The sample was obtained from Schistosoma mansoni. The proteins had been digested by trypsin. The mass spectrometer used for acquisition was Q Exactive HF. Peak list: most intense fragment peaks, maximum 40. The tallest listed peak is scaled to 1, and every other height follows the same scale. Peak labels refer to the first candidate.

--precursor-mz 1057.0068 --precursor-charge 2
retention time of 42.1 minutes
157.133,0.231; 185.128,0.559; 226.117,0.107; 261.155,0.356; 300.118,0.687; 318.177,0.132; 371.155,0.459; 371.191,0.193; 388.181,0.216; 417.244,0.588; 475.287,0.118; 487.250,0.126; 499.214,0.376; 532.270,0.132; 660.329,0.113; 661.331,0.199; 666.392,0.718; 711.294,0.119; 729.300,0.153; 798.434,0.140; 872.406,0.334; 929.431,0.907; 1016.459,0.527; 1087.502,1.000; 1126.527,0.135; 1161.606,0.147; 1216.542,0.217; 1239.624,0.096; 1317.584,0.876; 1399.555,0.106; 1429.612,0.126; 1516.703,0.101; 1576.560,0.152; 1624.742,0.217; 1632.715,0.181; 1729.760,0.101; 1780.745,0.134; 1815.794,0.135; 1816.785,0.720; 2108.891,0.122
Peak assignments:
m/z 261.155: y2
m/z 417.244: y4
m/z 532.270: y5
m/z 660.329: y6
m/z 872.406: y8
m/z 929.431: y9
m/z 1016.459: y10
m/z 1087.502: y11
m/z 1216.542: y12
m/z 1317.584: y13
m/z 1815.794: y18
m/z 185.128: b2
m/z 157.133: a2
m/z 300.118: PSD internal
m/z 371.155: PSDA internal
m/z 499.214: PSDAQ internal
Sequence: IAIPSDAQTEASGPDQDGVNK
Match probability: 0.99
Mods: none | Elemental formula: C87H141N25O36 | Monoisotopic mass: 2111.9971 Da | Share of listed intensity explained: 62%